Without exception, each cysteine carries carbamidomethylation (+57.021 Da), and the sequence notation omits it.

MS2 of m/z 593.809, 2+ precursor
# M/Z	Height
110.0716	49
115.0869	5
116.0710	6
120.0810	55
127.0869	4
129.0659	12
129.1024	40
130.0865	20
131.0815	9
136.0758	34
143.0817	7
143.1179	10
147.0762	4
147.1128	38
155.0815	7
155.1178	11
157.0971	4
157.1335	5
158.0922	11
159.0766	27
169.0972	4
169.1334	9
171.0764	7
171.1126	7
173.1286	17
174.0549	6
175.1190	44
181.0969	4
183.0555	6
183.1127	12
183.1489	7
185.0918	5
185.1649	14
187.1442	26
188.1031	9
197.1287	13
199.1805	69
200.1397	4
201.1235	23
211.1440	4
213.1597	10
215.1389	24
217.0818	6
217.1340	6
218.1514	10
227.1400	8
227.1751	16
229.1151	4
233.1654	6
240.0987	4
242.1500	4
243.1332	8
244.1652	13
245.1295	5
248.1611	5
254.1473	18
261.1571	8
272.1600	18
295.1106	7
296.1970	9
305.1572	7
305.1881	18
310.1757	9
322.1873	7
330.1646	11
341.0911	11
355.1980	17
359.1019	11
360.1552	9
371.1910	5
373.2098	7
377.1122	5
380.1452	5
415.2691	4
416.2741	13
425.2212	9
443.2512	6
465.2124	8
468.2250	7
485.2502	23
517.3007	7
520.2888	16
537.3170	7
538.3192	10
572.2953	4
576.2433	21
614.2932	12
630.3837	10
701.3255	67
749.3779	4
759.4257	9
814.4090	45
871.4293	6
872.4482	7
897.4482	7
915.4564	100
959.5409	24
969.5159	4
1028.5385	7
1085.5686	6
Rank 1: TGITLSEYFR
Reliability: 0.99
Mods: none
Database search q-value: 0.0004
Observed mass: 1185.603 Da
Peptide ends: one end was not made by the enzyme
Order not shown by the fragments: none
Annotated peaks:
mz,ion
120.0810,imm. F
131.0815,a2
136.0758,imm. Y
158.0922,y1-NH3
159.0766,b2
175.1190,y1
244.1652,a3
254.1473,b3-H2O
272.1600,b3
305.1572,y2-NH3
322.1873,y2
330.1646,internal LSE
355.1980,b4-H2O
373.2098,b4
380.1452,internal SEY
468.2250,y3-NH3
485.2502,y3
614.2932,y4
701.3255,y5
814.4090,y6
897.4482,y7-H2O
915.4564,y7
1028.5385,y8
1085.5686,y9

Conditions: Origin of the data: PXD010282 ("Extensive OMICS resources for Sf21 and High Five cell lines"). The study's record names Spodoptera frugiperda and Trichoplusia ni. Experimental condition: strain: Sf21; material: cells; extract: tryptic peptides, high pH reversed-phase prefractionated; method: MaxQuant Andromeda peak list, HCD FTMS. The peptides result from digestion with trypsin. Where isotope peaks gave a fragment's charge, it was converted to its singly charged m/z.